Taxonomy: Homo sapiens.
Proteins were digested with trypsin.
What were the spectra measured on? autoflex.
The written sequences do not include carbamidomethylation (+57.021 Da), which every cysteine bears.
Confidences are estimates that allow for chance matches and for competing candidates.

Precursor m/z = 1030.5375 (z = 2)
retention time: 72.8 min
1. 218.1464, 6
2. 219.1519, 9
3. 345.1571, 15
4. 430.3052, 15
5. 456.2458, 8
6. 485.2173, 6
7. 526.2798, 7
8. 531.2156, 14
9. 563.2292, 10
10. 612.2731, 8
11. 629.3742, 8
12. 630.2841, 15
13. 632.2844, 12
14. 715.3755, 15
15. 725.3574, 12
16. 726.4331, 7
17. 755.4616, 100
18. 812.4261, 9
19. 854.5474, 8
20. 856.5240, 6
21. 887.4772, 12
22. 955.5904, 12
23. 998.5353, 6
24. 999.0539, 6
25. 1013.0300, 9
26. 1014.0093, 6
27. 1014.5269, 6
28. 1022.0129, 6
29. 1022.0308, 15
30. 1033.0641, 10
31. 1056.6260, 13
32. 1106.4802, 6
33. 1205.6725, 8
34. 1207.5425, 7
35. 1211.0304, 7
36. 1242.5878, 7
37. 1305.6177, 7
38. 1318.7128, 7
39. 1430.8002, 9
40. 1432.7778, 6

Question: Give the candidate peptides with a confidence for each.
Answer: TWGADVINM(ox)TTVPEVVLAK - 0.99

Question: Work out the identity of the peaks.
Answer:
  218.15 y2
  345.16 b3
  430.31 y4
  531.22 b5
  612.27 b6-H2O
  630.28 b6
  725.36 b7-H2O
  755.46 y7
  854.55 y8
  955.59 y9
  1022.03 precursor-NH3^2+
  1056.63 y10
  1305.62 b12
  1430.80 y13

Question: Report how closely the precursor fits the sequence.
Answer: Calculation gives m/z 1030.5403, hence an error of -2.7 ppm.